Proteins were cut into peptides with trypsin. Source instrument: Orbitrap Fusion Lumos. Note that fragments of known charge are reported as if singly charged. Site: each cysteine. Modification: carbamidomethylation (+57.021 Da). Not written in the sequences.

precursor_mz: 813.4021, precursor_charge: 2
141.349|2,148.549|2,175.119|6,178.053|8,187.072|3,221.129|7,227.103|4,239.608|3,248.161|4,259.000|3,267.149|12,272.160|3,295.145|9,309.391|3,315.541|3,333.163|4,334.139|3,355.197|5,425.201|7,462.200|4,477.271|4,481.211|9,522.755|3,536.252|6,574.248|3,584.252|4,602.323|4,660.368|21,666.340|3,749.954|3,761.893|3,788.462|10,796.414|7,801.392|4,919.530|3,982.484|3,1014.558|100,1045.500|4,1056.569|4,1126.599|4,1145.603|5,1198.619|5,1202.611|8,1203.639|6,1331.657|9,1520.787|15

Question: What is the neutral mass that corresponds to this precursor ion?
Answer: (m/z − 1.00728) × 2 = 1624.790 Da.

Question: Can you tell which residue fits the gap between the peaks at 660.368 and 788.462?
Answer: Gap 128.094: lysine (K), residue mass 128.095.

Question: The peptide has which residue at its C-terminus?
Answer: Arginine, R.

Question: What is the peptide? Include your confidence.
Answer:
1. FFEGMPEKPSTTVR (0.99)

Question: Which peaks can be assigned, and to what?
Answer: 175.119 is y1, 660.368 is y6, 788.462 is y7, 1014.558 is y9, 1145.603 is y10, 1202.611 is y11, 1331.657 is y12, 666.340 is y12++, 295.145 is b2, 481.211 is b4, 1045.500 is b9-H2O, 267.149 is a2, 187.072 is EG internal, 227.103 is PE internal, 334.139 is FEG internal, 355.197 is PEK internal

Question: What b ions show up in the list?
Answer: b2 and b4.

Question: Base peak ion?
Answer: m/z 1014.558: y9, the last 9 residues (PEKPSTTVR), charge 1+.